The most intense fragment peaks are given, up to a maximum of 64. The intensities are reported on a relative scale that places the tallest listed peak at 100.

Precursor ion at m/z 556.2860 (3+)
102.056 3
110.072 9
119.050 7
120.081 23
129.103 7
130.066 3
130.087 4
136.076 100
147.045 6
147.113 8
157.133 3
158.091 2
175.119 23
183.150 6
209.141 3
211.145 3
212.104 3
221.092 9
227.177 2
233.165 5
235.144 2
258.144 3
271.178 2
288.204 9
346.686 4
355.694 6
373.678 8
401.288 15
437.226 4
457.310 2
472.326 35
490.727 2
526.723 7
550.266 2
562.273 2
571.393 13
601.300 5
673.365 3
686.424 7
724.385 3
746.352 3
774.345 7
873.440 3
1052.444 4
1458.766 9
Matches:
1. YGTPLYVYDVALIR with an aluminium ion in place of three protons (+23.958 Da); the site is not settled [0.90]
Precursor neutral mass: 1665.836 Da
Peak annotations: 175.119 = y1, 288.204 = y2, 401.288 = y3, 472.326 = y4, 571.393 = y5, 355.694 = y6 2+, 873.440 = y7, 437.226 = y7 2+, 673.365 = y11 2+, 221.092 = b2, 158.091 = y1-NH3, 271.178 = y2-NH3, 346.686 = y6-H2O 2+, 183.150 = internal PL-CO, 211.145 = internal PL, 227.177 = internal LI, 136.076 = Y immonium

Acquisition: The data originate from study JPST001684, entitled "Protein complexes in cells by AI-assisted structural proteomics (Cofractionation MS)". Organism of origin: Bacillus subtilis subsp. subtilis str. 168. Experimental condition: strain: 168. Enzymatic digestion was performed using trypsin. MS/MS acquired on Q Exactive.